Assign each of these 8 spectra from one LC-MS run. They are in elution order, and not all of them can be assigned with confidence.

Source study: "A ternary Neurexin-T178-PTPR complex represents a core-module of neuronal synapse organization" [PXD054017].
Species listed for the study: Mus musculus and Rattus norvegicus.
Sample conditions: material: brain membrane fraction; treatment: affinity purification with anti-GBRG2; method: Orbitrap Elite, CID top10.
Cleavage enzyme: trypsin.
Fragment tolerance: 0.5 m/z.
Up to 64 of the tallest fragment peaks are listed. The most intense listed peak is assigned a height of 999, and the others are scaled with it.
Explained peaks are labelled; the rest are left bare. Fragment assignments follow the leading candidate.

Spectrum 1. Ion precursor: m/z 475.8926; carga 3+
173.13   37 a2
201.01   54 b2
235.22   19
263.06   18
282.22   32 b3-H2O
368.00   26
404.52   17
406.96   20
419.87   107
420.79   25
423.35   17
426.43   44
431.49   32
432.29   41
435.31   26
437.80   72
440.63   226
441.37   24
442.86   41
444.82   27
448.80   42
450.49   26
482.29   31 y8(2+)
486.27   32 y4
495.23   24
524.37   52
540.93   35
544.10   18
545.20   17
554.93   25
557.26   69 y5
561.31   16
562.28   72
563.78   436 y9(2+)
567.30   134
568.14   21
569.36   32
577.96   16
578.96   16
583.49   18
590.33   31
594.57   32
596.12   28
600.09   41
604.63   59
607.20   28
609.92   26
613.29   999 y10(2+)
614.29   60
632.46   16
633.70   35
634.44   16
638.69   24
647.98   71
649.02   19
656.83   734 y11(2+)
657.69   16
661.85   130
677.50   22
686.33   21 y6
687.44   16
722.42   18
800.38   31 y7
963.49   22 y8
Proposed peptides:
1. ISVYYNEAS(+27.99)SHK 0.45
2. ISVYYNEASS(+27.99)HK 0.40
Same sequence; the site is what is uncertain.
Precursor neutral mass: 1424.656 Da

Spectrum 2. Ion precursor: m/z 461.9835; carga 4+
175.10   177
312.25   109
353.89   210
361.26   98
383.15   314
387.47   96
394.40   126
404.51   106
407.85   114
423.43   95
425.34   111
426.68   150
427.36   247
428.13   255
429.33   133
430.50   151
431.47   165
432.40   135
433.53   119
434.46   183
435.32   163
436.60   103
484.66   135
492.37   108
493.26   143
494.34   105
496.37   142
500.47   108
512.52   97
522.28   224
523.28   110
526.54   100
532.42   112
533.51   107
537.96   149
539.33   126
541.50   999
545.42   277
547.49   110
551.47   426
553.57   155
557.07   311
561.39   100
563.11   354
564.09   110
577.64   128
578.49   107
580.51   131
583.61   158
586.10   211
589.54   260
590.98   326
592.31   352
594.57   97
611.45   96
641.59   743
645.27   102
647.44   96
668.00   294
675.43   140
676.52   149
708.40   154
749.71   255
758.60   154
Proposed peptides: no peptide assigned
Precursor neutral mass: 1843.905 Da

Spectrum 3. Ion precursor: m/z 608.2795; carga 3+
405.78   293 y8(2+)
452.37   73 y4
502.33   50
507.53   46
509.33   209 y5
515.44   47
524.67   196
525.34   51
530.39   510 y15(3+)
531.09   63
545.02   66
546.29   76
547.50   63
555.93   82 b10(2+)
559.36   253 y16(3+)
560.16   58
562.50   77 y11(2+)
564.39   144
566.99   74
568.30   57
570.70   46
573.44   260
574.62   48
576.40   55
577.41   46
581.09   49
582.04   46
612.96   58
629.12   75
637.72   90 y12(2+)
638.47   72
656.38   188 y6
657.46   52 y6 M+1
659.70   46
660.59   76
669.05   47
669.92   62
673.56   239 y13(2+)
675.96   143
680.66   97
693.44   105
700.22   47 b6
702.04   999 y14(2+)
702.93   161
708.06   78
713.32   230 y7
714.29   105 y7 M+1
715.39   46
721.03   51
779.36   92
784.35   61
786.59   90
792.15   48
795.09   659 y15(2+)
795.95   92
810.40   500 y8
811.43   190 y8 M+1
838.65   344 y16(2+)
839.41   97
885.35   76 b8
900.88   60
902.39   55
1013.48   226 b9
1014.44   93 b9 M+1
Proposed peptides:
1. FSWGAEGQKPGFGYGGR with a sodium ion in place of a proton (+21.982 Da); the site is not settled 0.90
Precursor neutral mass: 1821.817 Da

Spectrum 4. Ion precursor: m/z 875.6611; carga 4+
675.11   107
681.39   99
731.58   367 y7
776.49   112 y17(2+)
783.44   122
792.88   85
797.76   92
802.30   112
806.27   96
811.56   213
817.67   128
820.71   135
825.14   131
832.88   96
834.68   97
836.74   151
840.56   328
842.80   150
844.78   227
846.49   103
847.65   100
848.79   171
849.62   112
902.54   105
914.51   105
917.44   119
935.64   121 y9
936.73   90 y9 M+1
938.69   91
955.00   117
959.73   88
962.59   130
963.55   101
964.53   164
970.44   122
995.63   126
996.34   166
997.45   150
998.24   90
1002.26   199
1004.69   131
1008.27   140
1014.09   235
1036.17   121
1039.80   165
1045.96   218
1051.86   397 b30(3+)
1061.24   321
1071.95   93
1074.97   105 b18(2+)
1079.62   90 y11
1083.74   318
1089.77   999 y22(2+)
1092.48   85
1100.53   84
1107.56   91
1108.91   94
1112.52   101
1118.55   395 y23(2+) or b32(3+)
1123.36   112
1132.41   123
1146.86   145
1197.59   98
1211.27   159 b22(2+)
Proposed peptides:
1. (+27.99)-KESESC(+57.02)DC(+57.02)LQGFQLTHSLGGGTGSGM(+15.99)GTLLISK 0.10
2. KESESC(+57.02)DC(+57.02)LQGFQLT(+27.99)HSLGGGTGSGM(+15.99)GTLLISK 0.10
3. KES(+27.99)ESC(+57.02)DC(+57.02)LQGFQLTHSLGGGTGSGM(+15.99)GTLLISK 0.05
4. KESES(+27.99)C(+57.02)DC(+57.02)LQGFQLTHSLGGGTGSGM(+15.99)GTLLISK 0.05
Same sequence; the site is what is uncertain.
Precursor neutral mass: 3498.615 Da

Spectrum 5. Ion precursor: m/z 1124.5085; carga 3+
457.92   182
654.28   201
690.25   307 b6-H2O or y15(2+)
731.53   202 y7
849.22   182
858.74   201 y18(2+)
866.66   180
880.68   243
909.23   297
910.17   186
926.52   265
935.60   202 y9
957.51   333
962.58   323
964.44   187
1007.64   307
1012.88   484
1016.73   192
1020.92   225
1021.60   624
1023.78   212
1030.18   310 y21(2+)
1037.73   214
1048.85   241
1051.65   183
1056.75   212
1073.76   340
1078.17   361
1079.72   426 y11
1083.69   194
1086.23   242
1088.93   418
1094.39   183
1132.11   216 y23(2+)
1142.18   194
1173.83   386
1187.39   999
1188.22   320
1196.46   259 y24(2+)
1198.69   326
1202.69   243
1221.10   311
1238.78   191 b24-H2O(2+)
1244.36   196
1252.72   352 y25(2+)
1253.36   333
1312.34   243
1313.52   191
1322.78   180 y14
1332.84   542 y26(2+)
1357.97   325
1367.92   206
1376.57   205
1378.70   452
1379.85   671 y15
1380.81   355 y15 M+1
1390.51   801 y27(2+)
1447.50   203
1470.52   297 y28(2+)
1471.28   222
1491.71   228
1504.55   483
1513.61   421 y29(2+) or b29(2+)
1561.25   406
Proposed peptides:
1. ESESC(+57.02)DC(+57.02)LQGFQLTHSLGGGT(+27.99)GSGM(+15.99)GTLLISK 0.30
2. ESESC(+57.02)DC(+57.02)LQGFQLTHSLGGGTGS(+27.99)GM(+15.99)GTLLISK 0.05
Same sequence; the site is what is uncertain.
Precursor neutral mass: 3370.504 Da

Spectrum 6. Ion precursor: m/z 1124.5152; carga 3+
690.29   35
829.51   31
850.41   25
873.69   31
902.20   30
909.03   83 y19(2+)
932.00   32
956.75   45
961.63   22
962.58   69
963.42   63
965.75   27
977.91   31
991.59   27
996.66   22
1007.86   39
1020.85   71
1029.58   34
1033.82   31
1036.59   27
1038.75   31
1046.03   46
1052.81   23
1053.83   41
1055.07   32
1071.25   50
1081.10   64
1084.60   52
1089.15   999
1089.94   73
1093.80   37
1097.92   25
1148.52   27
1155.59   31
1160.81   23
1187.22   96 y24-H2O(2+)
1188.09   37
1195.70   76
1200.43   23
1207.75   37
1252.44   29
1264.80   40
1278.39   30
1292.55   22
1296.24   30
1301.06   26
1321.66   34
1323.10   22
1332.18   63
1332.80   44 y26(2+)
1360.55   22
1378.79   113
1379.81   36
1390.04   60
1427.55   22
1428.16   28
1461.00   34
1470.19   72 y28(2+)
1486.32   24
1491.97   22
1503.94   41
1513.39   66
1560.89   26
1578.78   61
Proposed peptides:
1. ESESC(+57.02)DC(+57.02)LQGFQLTHSLGGGTGSGM(+15.99)GTLLIS(+27.99)K 0.15
2. ESESC(+57.02)DC(+57.02)LQGFQLTHSLGGGTGSGM(+15.99)GT(+27.99)LLISK 0.10
3. ESESC(+57.02)DC(+57.02)LQGFQLTHSLGGGTGS(+27.99)GM(+15.99)GTLLISK 0.05
Same sequence; the site is what is uncertain.
Precursor neutral mass: 3370.524 Da

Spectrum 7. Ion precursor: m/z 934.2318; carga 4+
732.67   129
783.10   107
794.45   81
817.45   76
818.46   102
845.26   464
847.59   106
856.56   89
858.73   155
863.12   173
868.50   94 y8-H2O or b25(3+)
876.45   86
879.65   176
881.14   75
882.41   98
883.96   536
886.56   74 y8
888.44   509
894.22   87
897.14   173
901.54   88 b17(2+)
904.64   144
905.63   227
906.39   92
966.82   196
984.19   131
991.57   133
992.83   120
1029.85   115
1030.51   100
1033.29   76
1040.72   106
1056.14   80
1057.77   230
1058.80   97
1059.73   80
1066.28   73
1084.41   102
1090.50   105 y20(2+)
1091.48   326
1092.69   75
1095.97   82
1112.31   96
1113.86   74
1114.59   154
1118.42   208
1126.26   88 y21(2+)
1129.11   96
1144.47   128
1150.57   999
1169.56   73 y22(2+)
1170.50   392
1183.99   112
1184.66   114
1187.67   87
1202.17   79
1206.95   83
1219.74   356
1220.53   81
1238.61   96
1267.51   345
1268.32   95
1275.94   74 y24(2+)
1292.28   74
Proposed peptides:
1. LATPTYGDLNHLVSATM(+15.99)SGVTTSLRFPGQLNADLR with an M+1 precursor 0.80
Precursor neutral mass: 3732.898 Da (M+1 peak)

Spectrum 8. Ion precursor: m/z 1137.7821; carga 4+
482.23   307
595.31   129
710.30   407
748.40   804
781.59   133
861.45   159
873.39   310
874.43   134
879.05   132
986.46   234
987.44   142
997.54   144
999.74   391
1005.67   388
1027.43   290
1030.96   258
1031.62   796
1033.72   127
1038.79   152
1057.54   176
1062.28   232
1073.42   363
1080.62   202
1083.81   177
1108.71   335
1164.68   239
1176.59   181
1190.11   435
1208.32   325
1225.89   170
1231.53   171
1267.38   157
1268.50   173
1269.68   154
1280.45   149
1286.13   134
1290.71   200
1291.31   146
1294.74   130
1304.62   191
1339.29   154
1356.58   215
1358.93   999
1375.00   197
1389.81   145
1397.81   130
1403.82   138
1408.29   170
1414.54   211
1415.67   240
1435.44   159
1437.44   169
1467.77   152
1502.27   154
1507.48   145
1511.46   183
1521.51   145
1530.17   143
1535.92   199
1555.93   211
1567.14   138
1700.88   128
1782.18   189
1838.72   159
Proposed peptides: no reliable match
Precursor neutral mass: 4547.099 Da